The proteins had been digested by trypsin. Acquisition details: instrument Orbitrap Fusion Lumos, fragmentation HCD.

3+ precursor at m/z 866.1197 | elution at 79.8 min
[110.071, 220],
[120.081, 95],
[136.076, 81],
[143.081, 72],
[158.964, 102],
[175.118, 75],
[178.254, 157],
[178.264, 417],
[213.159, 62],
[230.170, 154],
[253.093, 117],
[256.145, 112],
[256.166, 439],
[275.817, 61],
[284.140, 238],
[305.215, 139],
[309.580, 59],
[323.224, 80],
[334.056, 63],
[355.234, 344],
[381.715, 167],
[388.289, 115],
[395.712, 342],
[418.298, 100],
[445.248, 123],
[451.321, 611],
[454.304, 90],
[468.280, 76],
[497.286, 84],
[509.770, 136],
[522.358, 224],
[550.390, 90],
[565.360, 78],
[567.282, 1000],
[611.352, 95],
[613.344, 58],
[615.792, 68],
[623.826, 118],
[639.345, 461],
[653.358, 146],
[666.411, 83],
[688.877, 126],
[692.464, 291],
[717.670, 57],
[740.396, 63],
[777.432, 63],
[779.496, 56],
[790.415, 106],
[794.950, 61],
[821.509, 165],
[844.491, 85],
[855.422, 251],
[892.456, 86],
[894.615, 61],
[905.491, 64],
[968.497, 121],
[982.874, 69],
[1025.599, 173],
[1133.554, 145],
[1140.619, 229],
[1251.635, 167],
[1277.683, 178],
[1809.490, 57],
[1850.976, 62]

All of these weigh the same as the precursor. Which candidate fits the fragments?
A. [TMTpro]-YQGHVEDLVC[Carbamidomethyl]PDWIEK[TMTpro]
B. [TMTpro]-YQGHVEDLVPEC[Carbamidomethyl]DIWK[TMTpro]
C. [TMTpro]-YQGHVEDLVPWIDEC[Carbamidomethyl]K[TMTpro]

C fits best.

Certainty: 0.99
Explained peaks: imm(H) = 110.071; imm(Y) = 136.076; whole tag = 305.215; b4^2 = 395.712; b5^2 = 445.248; y1 = 451.321; b1 = 468.280; b6^2 = 509.770; b7^2 = 567.282; y2 = 611.352; b8^2 = 623.826; b3 = 653.358; y3 = 740.396; b4 = 790.415; y4 = 855.422; y5 = 968.497; b7 = 1133.554; y7 = 1251.635